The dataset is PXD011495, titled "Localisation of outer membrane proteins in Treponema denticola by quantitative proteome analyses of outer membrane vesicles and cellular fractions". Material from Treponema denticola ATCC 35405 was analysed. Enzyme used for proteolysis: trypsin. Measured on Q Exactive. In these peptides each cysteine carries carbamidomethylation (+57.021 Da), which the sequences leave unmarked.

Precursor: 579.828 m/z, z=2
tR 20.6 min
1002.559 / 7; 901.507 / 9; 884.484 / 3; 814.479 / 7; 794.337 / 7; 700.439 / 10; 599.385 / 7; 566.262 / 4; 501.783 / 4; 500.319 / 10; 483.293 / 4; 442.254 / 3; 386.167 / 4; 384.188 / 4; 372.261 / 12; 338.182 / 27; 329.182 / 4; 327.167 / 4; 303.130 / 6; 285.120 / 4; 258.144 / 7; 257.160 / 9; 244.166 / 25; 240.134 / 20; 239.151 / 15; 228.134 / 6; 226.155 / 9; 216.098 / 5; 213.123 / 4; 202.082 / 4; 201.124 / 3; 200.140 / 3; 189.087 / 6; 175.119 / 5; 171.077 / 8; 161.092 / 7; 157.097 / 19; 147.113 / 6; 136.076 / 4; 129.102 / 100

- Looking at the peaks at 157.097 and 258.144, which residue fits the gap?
  The observed gap, 101.047, agrees with the residue mass of threonine (T), 101.048.

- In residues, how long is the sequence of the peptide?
  It has 11 residues.

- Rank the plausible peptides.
  GVTSNTVQKPK
Conf.: 99%

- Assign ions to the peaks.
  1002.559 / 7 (y9); 901.507 / 9 (y8); 884.484 / 3 (y8-NH3); 814.479 / 7 (y7); 794.337 / 7 (unknown); 700.439 / 10 (y6); 599.385 / 7 (y5); 566.262 / 4 (unknown); 501.783 / 4 (y9++); 500.319 / 10 (y4); 483.293 / 4 (y4-NH3); 442.254 / 3 (y8-H2O++); 386.167 / 4 (unknown); 384.188 / 4 (unknown); 372.261 / 12 (y3); 338.182 / 27 (unknown); 329.182 / 4 (internal-TVQ); 327.167 / 4 (b4-H2O); 303.130 / 6 (internal-TSN); 285.120 / 4 (internal-TSN-H2O); 258.144 / 7 (b3); 257.160 / 9 (internal-QK); 244.166 / 25 (y2); 240.134 / 20 (b3-H2O); 239.151 / 15 (unknown); 228.134 / 6 (internal-VQ); 226.155 / 9 (y2-H2O); 216.098 / 5 (internal-NT); 213.123 / 4 (unknown); 202.082 / 4 (internal-SN); 201.124 / 3 (internal-VT); 200.140 / 3 (internal-VQ-CO); 189.087 / 6 (internal-TS); 175.119 / 5 (unknown); 171.077 / 8 (internal-TS-H2O); 161.092 / 7 (internal-TS-CO); 157.097 / 19 (b2); 147.113 / 6 (y1); 136.076 / 4 (unknown); 129.102 / 100 (a2)

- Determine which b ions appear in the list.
  b2 and b3.

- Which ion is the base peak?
  The ion observed at m/z 129.102 is a2. It represents the first 2 residues (GV), charge 1+, minus CO.